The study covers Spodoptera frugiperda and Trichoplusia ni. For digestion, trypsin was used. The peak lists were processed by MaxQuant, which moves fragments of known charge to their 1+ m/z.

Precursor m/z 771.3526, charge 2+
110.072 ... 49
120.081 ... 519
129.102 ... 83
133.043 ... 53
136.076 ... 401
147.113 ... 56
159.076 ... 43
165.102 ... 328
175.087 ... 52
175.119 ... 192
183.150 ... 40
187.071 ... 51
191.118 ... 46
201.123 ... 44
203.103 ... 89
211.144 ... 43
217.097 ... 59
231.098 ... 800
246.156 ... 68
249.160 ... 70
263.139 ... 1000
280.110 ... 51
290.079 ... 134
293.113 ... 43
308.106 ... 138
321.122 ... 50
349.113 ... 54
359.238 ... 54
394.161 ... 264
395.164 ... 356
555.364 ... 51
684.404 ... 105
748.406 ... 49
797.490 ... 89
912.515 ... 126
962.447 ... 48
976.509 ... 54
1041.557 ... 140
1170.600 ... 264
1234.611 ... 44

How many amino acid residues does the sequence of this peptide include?
Length: 12 residues.

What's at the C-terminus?
Arginine (R)

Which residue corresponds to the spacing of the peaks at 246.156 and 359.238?
The gap is 113.082, which matches leucine or isoleucine (L/I), residue mass 113.084.

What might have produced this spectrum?
FC[Carbamidomethyl]EEDIEM[Oxidation]ILAR [99%]

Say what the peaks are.
immonium F = 120.081, immonium C(cam) = 133.043, y1 = 175.119, y2 = 246.156, a2 = 280.110, b2 = 308.106, y3 = 359.238, y5-64 = 555.364, y6-64 = 684.404, y6 = 748.406, y7-64 = 797.490, y8-64 = 912.515, y8 = 976.509, y9-64 = 1041.557, y10-64 = 1170.600, y10 = 1234.611

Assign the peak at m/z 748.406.
Ion: y6. m/z: 748.406. Corresponds to the last 6 residues (EMILAR), charge 1+.

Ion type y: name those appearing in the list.
y1, y2, y3, y6, y8 and y10.